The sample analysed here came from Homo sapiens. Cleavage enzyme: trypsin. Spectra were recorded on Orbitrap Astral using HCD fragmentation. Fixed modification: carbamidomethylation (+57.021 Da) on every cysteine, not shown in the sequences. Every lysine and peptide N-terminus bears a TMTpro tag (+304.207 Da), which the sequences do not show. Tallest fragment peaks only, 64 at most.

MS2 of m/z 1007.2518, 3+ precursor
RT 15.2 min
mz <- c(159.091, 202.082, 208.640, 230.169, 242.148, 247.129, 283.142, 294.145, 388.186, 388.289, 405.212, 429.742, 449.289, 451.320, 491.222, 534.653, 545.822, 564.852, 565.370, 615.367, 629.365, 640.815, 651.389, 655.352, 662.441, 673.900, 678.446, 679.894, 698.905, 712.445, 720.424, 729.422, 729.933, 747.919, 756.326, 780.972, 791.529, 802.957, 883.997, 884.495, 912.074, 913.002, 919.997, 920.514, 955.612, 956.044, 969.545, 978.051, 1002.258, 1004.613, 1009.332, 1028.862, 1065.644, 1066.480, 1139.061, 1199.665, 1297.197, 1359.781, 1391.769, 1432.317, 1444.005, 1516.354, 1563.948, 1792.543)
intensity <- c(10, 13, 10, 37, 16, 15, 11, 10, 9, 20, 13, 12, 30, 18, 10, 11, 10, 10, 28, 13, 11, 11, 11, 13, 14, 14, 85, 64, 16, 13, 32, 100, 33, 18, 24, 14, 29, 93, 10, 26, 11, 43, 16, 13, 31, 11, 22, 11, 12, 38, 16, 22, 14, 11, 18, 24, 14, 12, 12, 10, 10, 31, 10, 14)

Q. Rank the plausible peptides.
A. VKYEETVFYGLQYILNK - 99%

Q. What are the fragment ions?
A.
242.148 int(LQ)
405.212 int(LQY)
451.320 y(1)
564.852 b(4)^2
565.370 y(2)
629.365 b(5)^2
678.446 y(3)
679.894 b(6)^2
720.424 b(7)-18^2
729.422 b(7)^2
791.529 y(4)
802.957 b(8)^2
884.495 b(9)^2
913.002 b(10)^2
969.545 b(11)^2

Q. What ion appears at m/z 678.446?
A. The signal at m/z 678.446 is annotated y(3): the last 3 residues (LNK), charge 1+.

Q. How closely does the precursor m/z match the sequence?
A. The calculated value is m/z 1007.2490, and the resulting error is +2.8 ppm.

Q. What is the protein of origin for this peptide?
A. Nicotinamide phosphoribosyltransferase (NAMPT, P43490), residues 52 to 68.